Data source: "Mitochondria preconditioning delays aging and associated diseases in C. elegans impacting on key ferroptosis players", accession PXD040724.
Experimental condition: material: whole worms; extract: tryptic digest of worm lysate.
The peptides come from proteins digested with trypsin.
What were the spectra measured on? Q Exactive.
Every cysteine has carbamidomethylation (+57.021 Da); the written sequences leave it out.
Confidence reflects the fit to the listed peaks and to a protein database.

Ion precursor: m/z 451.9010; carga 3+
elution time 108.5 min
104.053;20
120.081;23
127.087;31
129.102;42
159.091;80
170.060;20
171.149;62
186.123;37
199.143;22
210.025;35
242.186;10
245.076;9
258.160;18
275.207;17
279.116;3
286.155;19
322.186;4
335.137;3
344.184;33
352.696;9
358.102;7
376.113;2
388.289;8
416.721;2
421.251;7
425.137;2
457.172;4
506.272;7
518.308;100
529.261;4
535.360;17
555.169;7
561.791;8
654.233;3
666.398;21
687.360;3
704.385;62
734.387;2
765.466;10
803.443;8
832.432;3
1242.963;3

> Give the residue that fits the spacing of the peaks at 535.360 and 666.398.
They sit 131.038 apart, and that matches methionine (M) (residue mass 131.040).

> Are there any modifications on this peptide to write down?
No modification to report.

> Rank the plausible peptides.
NVEDMVMFLKK (confidence 0.99)

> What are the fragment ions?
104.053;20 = M immonium
120.081;23 = F immonium
127.087;31 = unknown
129.102;42 = y(1)-H2O
159.091;80 = unknown
170.060;20 = unknown
171.149;62 = unknown
186.123;37 = a(2)
199.143;22 = unknown
210.025;35 = unknown
242.186;10 = unknown
245.076;9 = unknown
258.160;18 = unknown
275.207;17 = y(2)
279.116;3 = unknown
286.155;19 = unknown
322.186;4 = unknown
335.137;3 = unknown
344.184;33 = unknown
352.696;9 = unknown
358.102;7 = unknown
376.113;2 = int. EDM
388.289;8 = y(3)
416.721;2 = unknown
421.251;7 = unknown
425.137;2 = unknown
457.172;4 = unknown
506.272;7 = y(8)++
518.308;100 = unknown
529.261;4 = unknown
535.360;17 = y(4)
555.169;7 = unknown
561.791;8 = y(9)-H2O++
654.233;3 = unknown
666.398;21 = y(5)
687.360;3 = unknown
704.385;62 = unknown
734.387;2 = unknown
765.466;10 = y(6)
803.443;8 = unknown
832.432;3 = unknown
1242.963;3 = unknown

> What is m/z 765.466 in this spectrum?
m/z 765.466 represents y(6), namely the last 6 residues (VMFLKK), charge 1+.